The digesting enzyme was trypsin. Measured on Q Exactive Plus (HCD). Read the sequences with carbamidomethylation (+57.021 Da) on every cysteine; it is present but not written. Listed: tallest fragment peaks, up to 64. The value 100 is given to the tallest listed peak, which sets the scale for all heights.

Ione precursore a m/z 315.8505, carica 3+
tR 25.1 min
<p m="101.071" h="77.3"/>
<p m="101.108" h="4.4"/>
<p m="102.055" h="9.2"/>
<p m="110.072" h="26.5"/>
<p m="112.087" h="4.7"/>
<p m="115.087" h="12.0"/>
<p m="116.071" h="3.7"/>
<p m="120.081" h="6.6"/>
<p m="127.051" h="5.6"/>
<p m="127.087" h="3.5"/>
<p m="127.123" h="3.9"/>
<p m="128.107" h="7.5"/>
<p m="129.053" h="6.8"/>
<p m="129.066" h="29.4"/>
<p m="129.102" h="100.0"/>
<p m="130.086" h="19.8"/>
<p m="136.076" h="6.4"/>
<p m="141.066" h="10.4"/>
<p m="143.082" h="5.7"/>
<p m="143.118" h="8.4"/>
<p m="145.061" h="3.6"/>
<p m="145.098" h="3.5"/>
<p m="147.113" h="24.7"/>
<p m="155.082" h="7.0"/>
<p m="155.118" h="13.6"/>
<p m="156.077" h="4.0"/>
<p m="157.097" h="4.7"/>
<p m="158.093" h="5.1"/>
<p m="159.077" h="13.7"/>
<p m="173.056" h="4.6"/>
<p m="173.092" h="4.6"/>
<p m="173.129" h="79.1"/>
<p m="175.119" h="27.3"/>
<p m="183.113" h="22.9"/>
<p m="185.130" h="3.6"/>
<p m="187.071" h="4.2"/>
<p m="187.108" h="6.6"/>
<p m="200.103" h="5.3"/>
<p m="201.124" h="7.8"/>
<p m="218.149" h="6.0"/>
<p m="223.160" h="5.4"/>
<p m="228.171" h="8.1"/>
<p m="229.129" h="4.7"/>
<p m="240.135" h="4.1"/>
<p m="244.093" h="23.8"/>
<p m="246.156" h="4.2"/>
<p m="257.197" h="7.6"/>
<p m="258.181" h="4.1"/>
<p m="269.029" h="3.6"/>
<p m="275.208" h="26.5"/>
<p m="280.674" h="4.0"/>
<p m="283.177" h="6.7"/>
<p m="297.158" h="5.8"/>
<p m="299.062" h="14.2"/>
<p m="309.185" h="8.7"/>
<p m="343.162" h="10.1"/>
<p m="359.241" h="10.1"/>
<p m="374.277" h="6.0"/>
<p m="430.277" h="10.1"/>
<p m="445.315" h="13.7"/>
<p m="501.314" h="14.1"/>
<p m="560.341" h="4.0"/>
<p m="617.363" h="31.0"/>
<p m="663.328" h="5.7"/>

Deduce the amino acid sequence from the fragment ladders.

The neutral mass is 944.530 Da for the 3+ precursor at m/z 315.8505.

y series (read from the C-terminus; start 19.018, water plus a proton):
y1 147.113: +128.095 = K
y2 275.208: +128.095 = K
y3 374.277: +99.069 = V
y4 445.315: +71.038 = A
y5 560.341: +115.026 = D
y6 617.363: +57.022 = G
Step from the final y ion to the whole peptide (MH+): 328.17 = a gap, left open

Reading, N- to C-terminus: <gap 328.17>GDAVKK (unresolved stretches are given as masses).

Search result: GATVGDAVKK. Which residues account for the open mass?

328.17 Da is GATV, whose residues add up to 328.175.
Calculated mass 944.529 Da; observed 944.530 Da.

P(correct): 99%
Peaks accounted for:
y1	147.113
y2	275.208
y3	374.277
y4	445.315
y4(2+)	223.160
y5	560.341
y5(2+)	280.674
y6	617.363
y6(2+)	309.185
b2	129.066
y1-18	129.102
y1-17	130.086
y2-18	257.197
y2-17	258.181
a2	101.071
internal GDA	244.093
internal VGDA	343.162
K immonium	101.108